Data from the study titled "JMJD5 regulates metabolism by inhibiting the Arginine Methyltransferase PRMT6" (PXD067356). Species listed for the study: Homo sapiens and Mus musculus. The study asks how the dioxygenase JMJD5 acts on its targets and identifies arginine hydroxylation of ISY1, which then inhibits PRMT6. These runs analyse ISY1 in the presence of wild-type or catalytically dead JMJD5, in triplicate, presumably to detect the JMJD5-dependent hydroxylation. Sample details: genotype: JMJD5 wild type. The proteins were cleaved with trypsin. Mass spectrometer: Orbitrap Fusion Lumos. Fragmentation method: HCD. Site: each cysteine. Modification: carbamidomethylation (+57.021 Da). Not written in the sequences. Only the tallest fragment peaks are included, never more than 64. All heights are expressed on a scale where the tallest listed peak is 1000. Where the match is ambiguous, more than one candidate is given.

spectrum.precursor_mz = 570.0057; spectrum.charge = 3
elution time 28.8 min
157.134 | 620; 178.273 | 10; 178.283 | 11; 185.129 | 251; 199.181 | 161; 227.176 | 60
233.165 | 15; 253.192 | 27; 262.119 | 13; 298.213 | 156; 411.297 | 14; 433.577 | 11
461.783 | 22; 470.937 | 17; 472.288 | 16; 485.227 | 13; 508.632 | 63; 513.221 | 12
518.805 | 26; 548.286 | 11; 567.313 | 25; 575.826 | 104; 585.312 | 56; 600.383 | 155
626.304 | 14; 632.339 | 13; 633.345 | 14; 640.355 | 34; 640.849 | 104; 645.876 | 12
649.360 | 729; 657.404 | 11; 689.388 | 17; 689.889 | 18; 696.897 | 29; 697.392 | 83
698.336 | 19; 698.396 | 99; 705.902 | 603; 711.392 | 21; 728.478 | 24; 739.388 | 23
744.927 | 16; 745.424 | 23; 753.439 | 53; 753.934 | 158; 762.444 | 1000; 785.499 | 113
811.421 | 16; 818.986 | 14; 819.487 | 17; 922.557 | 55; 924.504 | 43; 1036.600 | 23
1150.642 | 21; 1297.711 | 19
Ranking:
1. AILIFNNHGKPRLSK | 99%
Chemical formula: C78H130N24O19 | Monoisotopic mass: 1706.9944 Da | Precursor mass error: +0.5 ppm | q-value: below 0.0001 | Precursor neutral mass: 1706.995 Da
Fragment assignments:
ion	m/z
a2	157.134
b2	185.129
int(IL-CO)	199.181
int(IL)	227.176
int(FN)	262.119
b3	298.213
b4	411.297
y8 2+	461.783
y12 3+	470.937
y13 3+	508.632
int(FNNH)	513.221
y9 2+	518.805
y10-NH3 2+	567.313
y10 2+	575.826
y5	600.383
y11-H2O 2+	640.355
y11-NH3 2+	640.849
y11 2+	649.360
y12-H2O 2+	696.897
y12-NH3 2+	697.392
y12 2+	705.902
y6	728.478
y13-H2O 2+	753.439
y13-NH3 2+	753.934
y13 2+	762.444
y7	785.499
y14 2+	818.986
y14 2+ 13C	819.487
y8	922.557
y9	1036.600
y10	1150.642
y11	1297.711